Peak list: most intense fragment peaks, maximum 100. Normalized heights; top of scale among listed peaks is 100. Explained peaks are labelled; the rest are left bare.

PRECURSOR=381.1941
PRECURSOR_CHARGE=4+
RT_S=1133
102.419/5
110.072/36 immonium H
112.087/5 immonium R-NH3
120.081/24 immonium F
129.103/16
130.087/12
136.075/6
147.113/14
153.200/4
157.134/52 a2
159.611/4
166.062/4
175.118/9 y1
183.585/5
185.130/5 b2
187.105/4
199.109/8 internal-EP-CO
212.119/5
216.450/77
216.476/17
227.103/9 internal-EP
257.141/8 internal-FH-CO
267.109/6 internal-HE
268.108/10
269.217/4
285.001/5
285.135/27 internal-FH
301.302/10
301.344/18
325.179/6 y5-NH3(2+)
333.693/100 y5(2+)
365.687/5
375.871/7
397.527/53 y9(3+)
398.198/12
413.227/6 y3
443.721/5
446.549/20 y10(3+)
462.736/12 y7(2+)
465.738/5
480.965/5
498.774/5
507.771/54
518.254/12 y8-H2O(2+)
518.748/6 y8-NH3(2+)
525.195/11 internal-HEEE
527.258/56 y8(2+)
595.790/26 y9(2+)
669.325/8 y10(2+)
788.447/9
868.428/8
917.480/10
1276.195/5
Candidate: AIFHEEEPRHTR (0.99)
Mods: none
Formula: C66H100N22O20
Theoretical neutral mass: 1520.7484 Da
Backbone bonds with an ion: 7 of 11
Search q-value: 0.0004
Measured neutral mass: 1520.747 Da
Residues whose order the peaks leave open: A1-I2, P8-R9, H10-T11

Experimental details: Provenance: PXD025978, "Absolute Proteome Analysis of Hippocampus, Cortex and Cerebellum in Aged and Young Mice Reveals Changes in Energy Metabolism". Origin (species): Mus musculus. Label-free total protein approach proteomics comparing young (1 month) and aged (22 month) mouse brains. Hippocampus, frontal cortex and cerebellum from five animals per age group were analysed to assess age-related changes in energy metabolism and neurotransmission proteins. Sample details: strain: C57BL/10J; extract: SDS lysate, MED FASP LysC and trypsin digest. Protease for the digest: trypsin. Spectra were recorded on Q Exactive HF using HCD fragmentation.